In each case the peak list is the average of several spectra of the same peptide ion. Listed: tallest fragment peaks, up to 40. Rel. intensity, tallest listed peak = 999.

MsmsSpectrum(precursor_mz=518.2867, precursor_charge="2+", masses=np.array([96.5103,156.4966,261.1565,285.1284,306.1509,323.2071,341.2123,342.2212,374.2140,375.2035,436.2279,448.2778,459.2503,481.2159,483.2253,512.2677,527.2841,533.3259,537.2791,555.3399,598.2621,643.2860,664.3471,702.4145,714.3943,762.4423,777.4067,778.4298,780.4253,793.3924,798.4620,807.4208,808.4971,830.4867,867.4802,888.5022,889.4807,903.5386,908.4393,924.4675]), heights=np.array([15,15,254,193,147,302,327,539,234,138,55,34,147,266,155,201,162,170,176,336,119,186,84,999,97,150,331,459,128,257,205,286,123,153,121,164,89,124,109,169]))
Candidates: {"FWFLTPPK": "almost certain, 99%"}
Mods: none
Molecular formula: C55H74N10O10
Monoisotopic mass: 1034.5589 Da
Share of listed intensity explained: 34%
Cleavages seen: 5 of 7
Ions assigned: y6 at 702.4145, y5 at 555.3399, y3 at 341.2123, y3-H2O at 323.2071, b3 at 481.2159, y7 at 888.5022, a2 at 306.1509, FLTP internal at 459.2503, b7 at 889.4807, y7-NH3(2+) at 436.2279

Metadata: The sample was obtained from Zea mays. The spectra were recorded with CID fragmentation.